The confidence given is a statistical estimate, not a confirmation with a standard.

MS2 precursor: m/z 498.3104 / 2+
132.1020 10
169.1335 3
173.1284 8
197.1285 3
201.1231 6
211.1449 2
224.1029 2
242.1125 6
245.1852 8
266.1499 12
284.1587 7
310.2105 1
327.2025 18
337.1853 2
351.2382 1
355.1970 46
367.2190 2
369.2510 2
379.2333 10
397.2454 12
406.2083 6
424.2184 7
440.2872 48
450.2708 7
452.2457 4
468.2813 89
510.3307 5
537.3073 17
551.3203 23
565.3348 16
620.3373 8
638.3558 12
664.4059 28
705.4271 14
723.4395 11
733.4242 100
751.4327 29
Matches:
1. LPSGLPVSLL	near certain
Molecular formula: C47H82N10O13
Monoisotopic mass: 994.6063 Da
Precursor mass error: -0.0 ppm
Intensity explained: 86%
Source protein: Lumican (LUM, P51884)
Protein positions: 199-208
Taxon: Homo sapiens
Measured neutral mass: 994.606 Da
Specificity: one end was not made by the enzyme
What each peak is: 132.1020 is y1, 169.1335 is int(PV-CO), 173.1284 is int(SL-CO), 197.1285 is int(PV), 201.1231 is int(SL), 211.1449 is b2, 224.1029 is int(PSG-H2O), 242.1125 is int(PSG), 245.1852 is y2, 266.1499 is int(PVS-H2O), 284.1587 is int(PVS), 310.2105 is int(LPV), 327.2025 is a4, 337.1853 is b4-H2O, 355.1970 is b4, 397.2454 is int(LPVS), 440.2872 is a5, 450.2708 is b5-H2O, 468.2813 is b5, 510.3307 is y5-H2O, 551.3203 is int(PSGLPV), 565.3348 is b6, 664.4059 is b7, 723.4395 is a8, 733.4242 is b8-H2O, 751.4327 is b8

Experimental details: In terms of species, the sample is from Homo sapiens. Recorded for this sample: clinical group: ovarian cancer metastasis; extract: ECM enrichment, urea solubilization, trypsin digest. Digestion enzyme: trypsin. The experiment used Q Exactive as its mass spectrometer.